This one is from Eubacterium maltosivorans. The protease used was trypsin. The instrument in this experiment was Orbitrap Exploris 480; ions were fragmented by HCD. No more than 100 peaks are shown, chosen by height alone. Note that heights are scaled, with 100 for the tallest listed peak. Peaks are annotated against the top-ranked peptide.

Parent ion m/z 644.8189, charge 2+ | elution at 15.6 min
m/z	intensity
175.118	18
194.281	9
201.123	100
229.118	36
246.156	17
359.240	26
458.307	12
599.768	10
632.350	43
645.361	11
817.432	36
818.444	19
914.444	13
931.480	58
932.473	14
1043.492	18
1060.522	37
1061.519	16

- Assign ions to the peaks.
  y1+ +R = 175.12, y2+ +A = 246.16, y3+ +L = 359.24, y4+ +V = 458.31, y5+ +C(+71.04) = 632.35, y7+ +GQ = 817.43, y8+ +N = 931.48, y9+ +E = 1060.52, b2+ +DI = 229.12, b9+ = 1043.49, y8-NH3+ = 914.44, a2+ = 201.12, y9+ isotope = 1061.52

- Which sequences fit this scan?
  DIENGQC(+71.04)VLAR, good

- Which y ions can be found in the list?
  y1, y2, y3, y4, y5, y7, y8 and y9.